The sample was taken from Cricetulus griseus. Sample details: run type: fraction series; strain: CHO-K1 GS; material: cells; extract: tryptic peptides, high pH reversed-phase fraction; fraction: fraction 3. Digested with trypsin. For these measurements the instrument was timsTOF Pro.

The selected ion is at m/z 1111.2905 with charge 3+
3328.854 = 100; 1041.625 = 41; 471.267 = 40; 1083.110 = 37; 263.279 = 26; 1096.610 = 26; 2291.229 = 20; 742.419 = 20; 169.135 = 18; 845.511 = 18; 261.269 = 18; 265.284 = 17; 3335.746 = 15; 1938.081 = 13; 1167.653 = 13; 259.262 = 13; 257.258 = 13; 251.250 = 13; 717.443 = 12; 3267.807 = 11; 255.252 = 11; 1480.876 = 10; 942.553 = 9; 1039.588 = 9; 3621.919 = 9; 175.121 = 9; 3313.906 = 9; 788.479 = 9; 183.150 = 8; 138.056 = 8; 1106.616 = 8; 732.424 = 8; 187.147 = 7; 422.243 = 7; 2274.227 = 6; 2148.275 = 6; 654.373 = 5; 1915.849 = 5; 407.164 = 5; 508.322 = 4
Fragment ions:
y1: 175.121
y4: 471.267
b4: 717.443
y7: 742.419
b5: 845.511
b6: 942.553
y10: 1039.588
b7: 1041.625
y11: 1096.610
y12: 1167.653
b11: 1480.876
b15: 1938.081
y22-NH3: 2274.227
y22: 2291.229
Top candidate: [TMTpro]-ELGIQPVPLQTITNENLAGPSLGTIPQAR
Assignment confidence: 90%
Chemical formula: C141[13C]7H248N38[15N]2O46
Mass error: +0.7 ppm
Bonds covered: 12 of 28
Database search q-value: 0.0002
Measured neutral mass: 3330.850 Da